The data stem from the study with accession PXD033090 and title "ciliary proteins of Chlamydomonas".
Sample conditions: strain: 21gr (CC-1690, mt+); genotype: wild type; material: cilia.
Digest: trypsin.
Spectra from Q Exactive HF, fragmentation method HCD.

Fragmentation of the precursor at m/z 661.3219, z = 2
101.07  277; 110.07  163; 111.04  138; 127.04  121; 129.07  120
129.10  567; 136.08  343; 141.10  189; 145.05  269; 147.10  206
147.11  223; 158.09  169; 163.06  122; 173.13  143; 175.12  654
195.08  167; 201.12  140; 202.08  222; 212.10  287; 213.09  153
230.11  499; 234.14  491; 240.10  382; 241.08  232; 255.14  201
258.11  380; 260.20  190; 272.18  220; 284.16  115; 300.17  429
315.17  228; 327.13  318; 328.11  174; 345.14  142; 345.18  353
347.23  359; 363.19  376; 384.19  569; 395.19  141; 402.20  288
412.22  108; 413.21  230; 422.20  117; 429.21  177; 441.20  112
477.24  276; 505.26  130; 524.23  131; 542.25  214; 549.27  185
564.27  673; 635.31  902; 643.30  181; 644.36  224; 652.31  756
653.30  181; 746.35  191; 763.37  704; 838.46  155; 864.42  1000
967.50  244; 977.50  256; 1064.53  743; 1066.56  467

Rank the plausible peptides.
QESLTQASGSASR
Probability correct: 99%
Lower-ranked matches: -

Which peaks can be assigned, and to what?
a1 = 101.07, y1-17 = 158.09, SL-28 internal = 173.13, y1 = 175.12, SL internal = 201.12, a2 = 230.11, b2-18 = 240.10, b2-17 = 241.08, b2 = 258.11, b3-18 = 327.13, b3-17 = 328.11, b3 = 345.14, b4-17 = 441.20, y5 = 477.24, b5-17 = 542.25, y6 = 564.27, y7 = 635.31, p-18^2 = 652.31, y8-17 = 746.35, y8 = 763.37, y9 = 864.42, y10 = 977.50, y11 = 1064.53